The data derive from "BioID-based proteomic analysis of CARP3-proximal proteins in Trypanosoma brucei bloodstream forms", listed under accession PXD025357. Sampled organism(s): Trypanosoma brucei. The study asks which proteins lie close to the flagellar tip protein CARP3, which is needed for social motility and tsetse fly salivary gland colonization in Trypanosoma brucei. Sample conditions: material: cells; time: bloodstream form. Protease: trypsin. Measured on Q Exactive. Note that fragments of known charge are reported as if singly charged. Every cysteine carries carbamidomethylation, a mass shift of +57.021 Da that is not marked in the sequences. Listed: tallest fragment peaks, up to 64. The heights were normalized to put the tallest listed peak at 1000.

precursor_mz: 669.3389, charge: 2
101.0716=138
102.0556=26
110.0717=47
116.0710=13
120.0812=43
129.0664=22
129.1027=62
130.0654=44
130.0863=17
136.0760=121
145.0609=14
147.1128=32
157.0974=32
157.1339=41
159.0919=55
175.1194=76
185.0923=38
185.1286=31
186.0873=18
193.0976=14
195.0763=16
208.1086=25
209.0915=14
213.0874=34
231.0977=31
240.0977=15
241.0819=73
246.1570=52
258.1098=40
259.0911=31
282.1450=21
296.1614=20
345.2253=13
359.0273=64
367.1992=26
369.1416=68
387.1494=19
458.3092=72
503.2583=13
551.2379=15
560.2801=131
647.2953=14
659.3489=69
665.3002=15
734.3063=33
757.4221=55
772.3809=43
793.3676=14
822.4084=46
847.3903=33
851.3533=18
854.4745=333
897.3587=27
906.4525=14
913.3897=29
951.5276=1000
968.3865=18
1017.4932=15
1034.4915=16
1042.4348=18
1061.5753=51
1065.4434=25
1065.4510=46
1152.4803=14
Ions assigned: [(101.0716, "Imm-Q"), (102.0556, "a1"), (157.0974, "int. PS-CO"), (157.1339, "int. LA-CO"), (175.1194, "y1"), (185.0923, "int. PS"), (185.1286, "int. LA"), (213.0874, "int. PD"), (231.0977, "a2"), (240.0977, "int. EQ-H2O"), (241.0819, "b2-H2O"), (258.1098, "int. EQ"), (259.0911, "b2"), (282.1450, "int. PPS"), (345.2253, "y3"), (369.1416, "b3-H2O"), (387.1494, "b3"), (458.3092, "y4"), (757.4221, "y7"), (854.4745, "y8"), (951.5276, "y9"), (1061.5753, "y10-H2O")]
Top hit: EEQPPSPDLAVR (99%)
Mods: none
Error: +0.7 ppm
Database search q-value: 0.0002
Protein: Uncharacterized protein (Tb08.12O16.500, Q57YE3)
Position in protein: 204-215
Organism: Trypanosoma brucei
Precursor neutral mass: 1336.663 Da
Residues whose order the peaks leave open: S6-D8, A10-V11